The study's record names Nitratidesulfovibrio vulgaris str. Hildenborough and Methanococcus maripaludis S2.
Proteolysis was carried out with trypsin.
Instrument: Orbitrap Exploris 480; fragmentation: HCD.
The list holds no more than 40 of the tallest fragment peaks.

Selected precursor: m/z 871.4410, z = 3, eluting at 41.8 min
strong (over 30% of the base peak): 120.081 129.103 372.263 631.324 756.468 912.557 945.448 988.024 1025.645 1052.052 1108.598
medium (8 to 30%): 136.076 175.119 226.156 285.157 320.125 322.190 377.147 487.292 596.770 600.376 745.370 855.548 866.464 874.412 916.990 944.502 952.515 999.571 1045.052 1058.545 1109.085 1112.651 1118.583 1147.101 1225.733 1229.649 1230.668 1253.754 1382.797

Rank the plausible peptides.
DGFGFNAATGEYEDLIGVGVIDPKK
ID confidence: 99%

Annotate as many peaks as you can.
  120.081 imm. F
  129.103 y1-H2O+
  136.076 imm. Y
  226.156 int(PK)
  320.125 b3+
  372.263 y3+
  377.147 b4+
  487.292 y4+
  600.376 y5+
  756.468 y7+
  866.464 y16++
  912.557 y9+
  916.990 y17++
  952.515 y18++
  988.024 y19++
  1025.645 y10+
  1045.052 y20++
  1118.583 y21++
  1147.101 y22++
  1253.754 y12+
  1382.797 y13+
Likely co-fragmented peptide: VDVGRVPLYLLDTNIAENPPDFR (3+), giving y1+ 175.119, y2+ 322.190, y5+ 631.324, y6+ 745.370, y7+ 874.412, y8+ 945.448, b9+ 999.571, b10+ 1112.651, b11+ 1225.733